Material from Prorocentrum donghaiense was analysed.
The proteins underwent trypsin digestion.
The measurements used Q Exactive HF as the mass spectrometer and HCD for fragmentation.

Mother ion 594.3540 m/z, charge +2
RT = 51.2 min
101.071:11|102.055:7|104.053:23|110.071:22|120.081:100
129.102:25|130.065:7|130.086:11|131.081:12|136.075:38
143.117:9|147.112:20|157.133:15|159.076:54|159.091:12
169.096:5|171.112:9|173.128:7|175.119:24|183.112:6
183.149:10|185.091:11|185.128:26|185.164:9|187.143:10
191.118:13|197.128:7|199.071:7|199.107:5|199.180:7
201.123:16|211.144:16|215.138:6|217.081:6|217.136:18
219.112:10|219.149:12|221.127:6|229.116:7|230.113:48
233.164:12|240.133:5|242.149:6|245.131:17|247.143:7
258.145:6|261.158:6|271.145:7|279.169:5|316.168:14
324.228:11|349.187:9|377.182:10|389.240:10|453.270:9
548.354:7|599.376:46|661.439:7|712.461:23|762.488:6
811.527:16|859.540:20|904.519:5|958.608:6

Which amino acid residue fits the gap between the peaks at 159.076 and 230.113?
Observed 71.037, residue mass 71.037, matched to alanine (A).

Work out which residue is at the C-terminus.
Lysine, written K.

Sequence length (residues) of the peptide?
Peptide length = 11 residues.

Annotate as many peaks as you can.
147.112 y1; 389.240 y3; 599.376 y5; 712.461 y6; 811.527 y7; 958.608 y8; 159.076 b2; 230.113 b3; 377.182 b4; 129.102 y1-H2O; 130.086 y1-NH3; 258.145 y2-H2O; 131.081 a2; 349.187 a4; 324.228 IPL internal; 453.270 PLLE internal; 102.055 Imm-E; 120.081 Imm-F

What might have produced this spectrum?
TGAFVIPLLEK - 0.99

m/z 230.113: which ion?
The signal at m/z 230.113 is annotated b3: the first 3 residues (TGA), charge 1+.

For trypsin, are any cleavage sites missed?
Missed sites: 0.

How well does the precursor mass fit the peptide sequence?
Theoretical m/z 594.3554; mass error -2.3 ppm.